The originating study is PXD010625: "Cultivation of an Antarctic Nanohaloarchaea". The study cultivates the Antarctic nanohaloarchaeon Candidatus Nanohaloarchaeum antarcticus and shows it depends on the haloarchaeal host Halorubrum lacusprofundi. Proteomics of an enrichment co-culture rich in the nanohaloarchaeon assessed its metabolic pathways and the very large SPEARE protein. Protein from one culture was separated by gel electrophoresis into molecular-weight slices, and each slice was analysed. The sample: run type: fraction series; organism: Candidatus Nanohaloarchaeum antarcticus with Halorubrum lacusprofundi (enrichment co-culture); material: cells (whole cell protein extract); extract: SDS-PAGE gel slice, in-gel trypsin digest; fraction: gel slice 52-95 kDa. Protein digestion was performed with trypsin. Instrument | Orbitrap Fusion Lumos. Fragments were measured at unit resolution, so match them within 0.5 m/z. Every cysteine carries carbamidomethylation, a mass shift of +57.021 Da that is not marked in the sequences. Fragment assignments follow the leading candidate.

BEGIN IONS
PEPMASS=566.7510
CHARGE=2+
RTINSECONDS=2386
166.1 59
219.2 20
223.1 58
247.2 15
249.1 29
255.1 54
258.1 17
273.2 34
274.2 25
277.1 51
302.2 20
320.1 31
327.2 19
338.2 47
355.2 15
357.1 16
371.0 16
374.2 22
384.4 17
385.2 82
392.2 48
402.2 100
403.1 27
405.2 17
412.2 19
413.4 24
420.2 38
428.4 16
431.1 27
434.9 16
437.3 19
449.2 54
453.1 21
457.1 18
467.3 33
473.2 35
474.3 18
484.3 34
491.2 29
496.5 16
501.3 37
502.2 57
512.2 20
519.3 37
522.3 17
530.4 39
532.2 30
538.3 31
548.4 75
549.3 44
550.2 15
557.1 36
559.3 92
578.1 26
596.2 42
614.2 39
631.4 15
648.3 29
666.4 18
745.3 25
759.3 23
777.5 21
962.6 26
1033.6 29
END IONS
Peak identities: 166.1 y1 +F; 223.1 y2 +G; 338.2 y3 +D; 467.3 y4 +E; 614.2 y5 +F; 273.2 b3 +NGT; 420.2 b4 +F; 519.3 b5 +V; 666.4 b6 +F; 255.1 b3-H2O; 402.2 b4-H2O; 648.3 b6-H2O; 777.5 b7-H2O; 392.2 a4
Best hit: NGTFVFEDGF, almost certain
Intensity explained: 30%
Backbone bonds with an ion: 7 of 9
Residues the ladder does not order: N1-T3